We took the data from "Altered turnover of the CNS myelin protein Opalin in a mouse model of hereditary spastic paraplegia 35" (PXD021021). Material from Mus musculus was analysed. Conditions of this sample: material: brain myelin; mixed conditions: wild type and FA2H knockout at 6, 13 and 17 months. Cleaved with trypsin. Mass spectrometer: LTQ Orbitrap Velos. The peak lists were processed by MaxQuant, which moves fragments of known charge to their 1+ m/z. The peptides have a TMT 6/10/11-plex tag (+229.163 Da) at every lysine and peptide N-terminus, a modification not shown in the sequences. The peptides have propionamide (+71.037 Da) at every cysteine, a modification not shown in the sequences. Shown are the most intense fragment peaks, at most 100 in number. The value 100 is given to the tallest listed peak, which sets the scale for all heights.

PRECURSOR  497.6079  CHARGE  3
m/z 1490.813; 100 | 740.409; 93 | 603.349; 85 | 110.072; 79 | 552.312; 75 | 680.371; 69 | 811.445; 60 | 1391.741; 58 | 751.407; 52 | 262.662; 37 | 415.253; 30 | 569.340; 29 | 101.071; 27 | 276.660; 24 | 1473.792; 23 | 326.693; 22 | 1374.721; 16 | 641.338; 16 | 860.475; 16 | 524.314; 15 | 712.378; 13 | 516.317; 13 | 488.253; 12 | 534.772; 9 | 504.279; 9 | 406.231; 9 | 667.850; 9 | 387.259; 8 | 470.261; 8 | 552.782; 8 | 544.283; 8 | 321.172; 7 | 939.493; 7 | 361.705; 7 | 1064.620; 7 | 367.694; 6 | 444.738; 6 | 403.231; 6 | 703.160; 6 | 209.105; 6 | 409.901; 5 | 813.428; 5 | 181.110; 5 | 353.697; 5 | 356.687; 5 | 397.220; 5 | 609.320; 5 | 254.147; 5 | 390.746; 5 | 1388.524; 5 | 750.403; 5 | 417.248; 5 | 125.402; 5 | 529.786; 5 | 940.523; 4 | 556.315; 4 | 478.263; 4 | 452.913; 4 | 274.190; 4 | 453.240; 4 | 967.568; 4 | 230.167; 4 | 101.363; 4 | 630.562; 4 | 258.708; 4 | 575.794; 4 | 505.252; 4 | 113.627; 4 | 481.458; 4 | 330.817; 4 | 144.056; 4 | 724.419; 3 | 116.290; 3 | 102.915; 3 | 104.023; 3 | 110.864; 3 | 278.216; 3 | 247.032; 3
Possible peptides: {"GQHQAHSLERV": "99%"}
Modifications: only the fixed ones
Calculated monoisotopic mass: 1489.7953 Da
Matched intensity: 65%
From protein: Myelin proteolipid protein (Plp1, P60202)
Residues: 128-138
Species: Mus musculus
Measured neutral mass: 1489.802 Da
Cleavage: one end was not made by the enzyme
Peak labels:
immonium Q 101.071
immonium H 110.072
int AH-CO 181.110
int AH 209.105
y2 274.190
b3++ 276.660
y6-H2O++ 361.705
b5-NH3++ 367.694
a2 387.259
y7-H2O++ 397.220
y3 403.231
y7++ 406.231
b2 415.253
b6++ 444.738
y8++ 470.261
b7++ 488.253
y4 516.317
a3 524.314
y9-H2O++ 529.786
b3 552.312
y5 603.349
b9++ 609.320
b4 680.371
y6 740.409
b5 751.407
y7 811.445
prec 1490.813